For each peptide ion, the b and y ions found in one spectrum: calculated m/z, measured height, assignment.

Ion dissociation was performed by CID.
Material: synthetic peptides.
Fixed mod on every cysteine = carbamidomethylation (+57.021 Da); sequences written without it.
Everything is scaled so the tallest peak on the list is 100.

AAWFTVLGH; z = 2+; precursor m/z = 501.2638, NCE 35
<peak mz="156.077" i="2"/> = y1
<peak mz="213.098" i="7"/> = y2
<peak mz="326.182" i="10"/> = y3
<peak mz="329.161" i="12"/> = b3
<peak mz="425.251" i="14"/> = y4
<peak mz="430.227" i="100"/> = y7++
<peak mz="465.745" i="4"/> = y8++
<peak mz="476.229" i="14"/> = b4
<peak mz="526.298" i="29"/> = y5
<peak mz="577.277" i="7"/> = b5
<peak mz="673.367" i="33"/> = y6
<peak mz="676.345" i="6"/> = b6
<peak mz="789.429" i="7"/> = b7
<peak mz="846.451" i="2"/> = b8
<peak mz="859.446" i="16"/> = y7

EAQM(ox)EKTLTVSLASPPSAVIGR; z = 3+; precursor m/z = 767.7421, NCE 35
<peak mz="232.140" i="2"/> = y2
<peak mz="345.224" i="4"/> = y3
<peak mz="350.211" i="2"/> = y7++
<peak mz="367.163" i="1"/> = b6++
<peak mz="398.737" i="18"/> = y8++
<peak mz="442.253" i="4"/> = y9++
<peak mz="444.293" i="4"/> = y4
<peak mz="474.229" i="1"/> = b8++
<peak mz="476.181" i="3"/> = b4
<peak mz="477.772" i="2"/> = y10++
<peak mz="515.330" i="4"/> = y5
<peak mz="524.753" i="2"/> = b9++
<peak mz="534.314" i="2"/> = y11++
<peak mz="574.287" i="4"/> = b10++
<peak mz="577.830" i="4"/> = y12++
<peak mz="602.362" i="5"/> = y6
<peak mz="605.224" i="4"/> = b5
<peak mz="617.803" i="8"/> = b11++
<peak mz="627.364" i="3"/> = y13++
<peak mz="674.345" i="17"/> = b12++
<peak mz="677.888" i="6"/> = y14++
<peak mz="699.415" i="12"/> = y7
<peak mz="709.863" i="72"/> = b13++
<peak mz="733.319" i="6"/> = b6
<peak mz="734.430" i="6"/> = y15++
<peak mz="753.379" i="81"/> = b14++
<peak mz="784.954" i="3"/> = y16++
<peak mz="796.468" i="100"/> = y8
<peak mz="801.906" i="2"/> = b15++
<peak mz="834.366" i="2"/> = b7
<peak mz="849.001" i="2"/> = y17++
<peak mz="850.432" i="3"/> = b16++
<peak mz="883.500" i="72"/> = y9
<peak mz="893.948" i="3"/> = b17++
<peak mz="913.523" i="2"/> = y18++
<peak mz="929.467" i="4"/> = b18++
<peak mz="947.450" i="5"/> = b8
<peak mz="954.537" i="26"/> = y10
<peak mz="979.001" i="3"/> = b19++
<peak mz="987.040" i="4"/> = y19++
<peak mz="1035.543" i="20"/> = b20++
<peak mz="1048.498" i="5"/> = b9
<peak mz="1051.070" i="5"/> = y20++
<peak mz="1064.054" i="6"/> = b21++
<peak mz="1067.621" i="4"/> = y11
<peak mz="1086.588" i="4"/> = y21++
<peak mz="1147.566" i="8"/> = b10
<peak mz="1154.653" i="3"/> = y12
<peak mz="1234.598" i="2"/> = b11
<peak mz="1347.682" i="2"/> = b12
<peak mz="1418.720" i="1"/> = b13
<peak mz="1505.752" i="5"/> = b14

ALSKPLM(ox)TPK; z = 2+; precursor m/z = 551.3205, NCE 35
<peak mz="185.128" i="6"/> = b2
<peak mz="244.166" i="7"/> = y2
<peak mz="249.158" i="1"/> = b5++
<peak mz="272.160" i="5"/> = b3
<peak mz="303.170" i="2"/> = y5++
<peak mz="345.213" i="3"/> = y3
<peak mz="351.696" i="2"/> = y6++
<peak mz="400.255" i="3"/> = b4
<peak mz="415.744" i="10"/> = y7++
<peak mz="429.741" i="3"/> = b8++
<peak mz="459.260" i="51"/> = y8++
<peak mz="478.268" i="5"/> = b9++
<peak mz="492.249" i="5"/> = y4
<peak mz="497.308" i="6"/> = b5
<peak mz="515.802" i="11"/> = y9++
<peak mz="605.333" i="2"/> = y5
<peak mz="610.392" i="2"/> = b6
<peak mz="702.385" i="100"/> = y6
<peak mz="757.428" i="5"/> = b7
<peak mz="830.480" i="6"/> = y7
<peak mz="858.475" i="7"/> = b8
<peak mz="917.512" i="15"/> = y8
<peak mz="955.528" i="6"/> = b9

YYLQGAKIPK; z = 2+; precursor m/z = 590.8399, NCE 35
<peak mz="244.166" i="42"/> = y2
<peak mz="327.134" i="45"/> = b2
<peak mz="357.250" i="14"/> = y3
<peak mz="371.235" i="2"/> = y7++
<peak mz="427.777" i="48"/> = y8++
<peak mz="440.218" i="12"/> = b3
<peak mz="485.345" i="6"/> = y4
<peak mz="509.308" i="24"/> = y9++
<peak mz="517.787" i="2"/> = b9++
<peak mz="556.382" i="7"/> = y5
<peak mz="568.277" i="11"/> = b4
<peak mz="613.403" i="47"/> = y6
<peak mz="625.298" i="1"/> = b5
<peak mz="696.335" i="9"/> = b6
<peak mz="741.462" i="37"/> = y7
<peak mz="824.430" i="17"/> = b7
<peak mz="854.546" i="66"/> = y8
<peak mz="937.514" i="100"/> = b8
<peak mz="1017.609" i="2"/> = y9
<peak mz="1034.567" i="3"/> = b9

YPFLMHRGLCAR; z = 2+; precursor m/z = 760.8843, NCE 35
<peak mz="246.156" i="10"/> = y2
<peak mz="261.123" i="10"/> = b2
<peak mz="395.191" i="6"/> = b6++
<peak mz="406.187" i="13"/> = y3
<peak mz="408.192" i="23"/> = b3
<peak mz="435.230" i="13"/> = y7++
<peak mz="473.242" i="10"/> = b7++
<peak mz="500.750" i="24"/> = y8++
<peak mz="501.753" i="31"/> = b8++
<peak mz="519.271" i="26"/> = y4
<peak mz="521.276" i="21"/> = b4
<peak mz="557.292" i="26"/> = y9++
<peak mz="558.295" i="19"/> = b9++
<peak mz="576.292" i="100"/> = y5
<peak mz="630.826" i="45"/> = y10++
<peak mz="638.310" i="19"/> = b10++
<peak mz="652.316" i="26"/> = b5
<peak mz="673.828" i="44"/> = b11++
<peak mz="679.353" i="40"/> = y11++
<peak mz="732.393" i="97"/> = y6
<peak mz="789.375" i="21"/> = b6
<peak mz="869.452" i="11"/> = y7
<peak mz="945.476" i="32"/> = b7
<peak mz="1000.493" i="15"/> = y8
<peak mz="1002.498" i="6"/> = b8
<peak mz="1113.577" i="6"/> = y9
<peak mz="1115.582" i="16"/> = b9
<peak mz="1260.645" i="10"/> = y10
<peak mz="1275.613" i="8"/> = b10
<peak mz="1346.650" i="42"/> = b11

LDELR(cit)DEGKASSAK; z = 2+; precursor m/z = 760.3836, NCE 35
<peak mz="229.118" i="3"/> = b2
<peak mz="305.182" i="3"/> = y3
<peak mz="358.161" i="13"/> = b3
<peak mz="392.214" i="4"/> = y4
<peak mz="446.722" i="1"/> = y9++
<peak mz="463.251" i="8"/> = y5
<peak mz="471.245" i="24"/> = b4
<peak mz="525.265" i="2"/> = y10++
<peak mz="581.807" i="8"/> = y11++
<peak mz="591.346" i="2"/> = y6
<peak mz="628.330" i="4"/> = b5
<peak mz="646.328" i="23"/> = y12++
<peak mz="648.367" i="12"/> = y7
<peak mz="687.331" i="1"/> = b13++
<peak mz="703.842" i="2"/> = y13++
<peak mz="743.357" i="10"/> = b6
<peak mz="777.410" i="21"/> = y8
<peak mz="892.437" i="100"/> = y9
<peak mz="1049.522" i="9"/> = y10
<peak mz="1057.516" i="3"/> = b9
<peak mz="1128.553" i="4"/> = b10
<peak mz="1162.606" i="2"/> = y11
<peak mz="1215.585" i="2"/> = b11
<peak mz="1302.617" i="1"/> = b12
<peak mz="1373.654" i="2"/> = b13

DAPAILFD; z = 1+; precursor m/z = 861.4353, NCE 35
<peak mz="281.113" i="1"/> = y2
<peak mz="284.124" i="2"/> = b3
<peak mz="355.161" i="9"/> = b4
<peak mz="468.245" i="35"/> = b5
<peak mz="507.281" i="6"/> = y4
<peak mz="581.329" i="72"/> = b6
<peak mz="675.371" i="84"/> = y6
<peak mz="728.398" i="100"/> = b7
<peak mz="746.408" i="1"/> = y7

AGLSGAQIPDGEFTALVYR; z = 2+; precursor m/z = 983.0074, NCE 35
<peak mz="338.182" i="2"/> = y2
<peak mz="437.251" i="2"/> = y3
<peak mz="457.241" i="2"/> = b6
<peak mz="550.335" i="4"/> = y4
<peak mz="585.299" i="4"/> = b7
<peak mz="621.372" i="2"/> = y5
<peak mz="698.383" i="18"/> = b8
<peak mz="722.420" i="2"/> = y6
<peak mz="862.436" i="1"/> = y16++
<peak mz="869.488" i="3"/> = y7
<peak mz="910.463" i="1"/> = b10
<peak mz="1055.552" i="5"/> = y9
<peak mz="1096.527" i="1"/> = b12
<peak mz="1170.579" i="1"/> = y10
<peak mz="1267.632" i="100"/> = y11
<peak mz="1380.716" i="11"/> = y12
<peak mz="1415.680" i="1"/> = b15
<peak mz="1508.774" i="4"/> = y13
<peak mz="1528.764" i="2"/> = b16
<peak mz="1627.833" i="2"/> = b17